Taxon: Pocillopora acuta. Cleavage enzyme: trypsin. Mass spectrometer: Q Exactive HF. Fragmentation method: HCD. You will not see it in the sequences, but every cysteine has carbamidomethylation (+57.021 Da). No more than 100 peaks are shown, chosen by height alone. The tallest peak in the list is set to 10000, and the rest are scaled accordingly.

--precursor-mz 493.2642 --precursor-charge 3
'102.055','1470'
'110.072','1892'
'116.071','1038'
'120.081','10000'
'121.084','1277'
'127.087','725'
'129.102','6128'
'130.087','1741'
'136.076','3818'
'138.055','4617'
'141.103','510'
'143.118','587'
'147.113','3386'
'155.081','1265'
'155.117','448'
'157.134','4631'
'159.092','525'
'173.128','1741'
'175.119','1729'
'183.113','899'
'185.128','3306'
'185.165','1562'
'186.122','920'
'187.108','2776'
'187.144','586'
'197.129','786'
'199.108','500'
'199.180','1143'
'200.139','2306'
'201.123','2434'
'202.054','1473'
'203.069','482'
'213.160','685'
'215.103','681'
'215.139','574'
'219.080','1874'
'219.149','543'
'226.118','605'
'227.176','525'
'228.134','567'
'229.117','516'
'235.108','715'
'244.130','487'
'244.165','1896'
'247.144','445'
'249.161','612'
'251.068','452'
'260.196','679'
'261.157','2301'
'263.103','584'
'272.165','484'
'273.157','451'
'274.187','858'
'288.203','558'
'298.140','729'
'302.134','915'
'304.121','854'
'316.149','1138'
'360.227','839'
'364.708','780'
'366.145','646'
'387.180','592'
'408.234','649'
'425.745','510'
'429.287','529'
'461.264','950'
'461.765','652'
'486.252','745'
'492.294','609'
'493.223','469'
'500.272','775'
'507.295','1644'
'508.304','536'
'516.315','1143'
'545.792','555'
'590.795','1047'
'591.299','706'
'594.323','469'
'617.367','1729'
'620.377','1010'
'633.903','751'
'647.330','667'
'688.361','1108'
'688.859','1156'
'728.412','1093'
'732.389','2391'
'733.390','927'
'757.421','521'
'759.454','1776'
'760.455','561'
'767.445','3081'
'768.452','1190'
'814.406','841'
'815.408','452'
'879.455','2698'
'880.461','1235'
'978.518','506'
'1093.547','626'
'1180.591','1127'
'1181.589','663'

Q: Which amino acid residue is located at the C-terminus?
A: Lysine, written K.

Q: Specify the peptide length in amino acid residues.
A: 14 residues long.

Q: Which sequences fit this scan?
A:
1. LAISDVFDTSGKPK | 90%

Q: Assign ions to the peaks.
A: 120.081 F immonium; 129.102 y1-H2O; 157.134 a2; 147.113 y1; 185.128 b2; 879.455 y8; 732.389 y7; 244.165 y2; 130.087 y1-NH3; 617.367 y6; 121.084 F immonium+i; 880.461 y8+i; 516.315 y5; 316.149 int. ISD; 1180.591 y11; 590.795 y11^2; 733.390 y7+i; 302.134 int. SDV; 500.272 b5; 298.140 int. ISD-H2O; 591.299 y11^2+i; 647.330 y12^2; 1181.589 y11+i; 1093.547 y10; 429.287 y4; 978.518 y9; 273.157 int. SGK

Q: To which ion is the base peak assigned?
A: Peak at m/z 120.081, assigned F immonium: the immonium ion of phenylalanine.

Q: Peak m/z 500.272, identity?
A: The annotation at m/z 500.272 is b5, which stands for the first 5 residues (LAISD), charge 1+.

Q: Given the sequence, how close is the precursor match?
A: By calculation the m/z is 493.2681, which means an error of -7.9 ppm.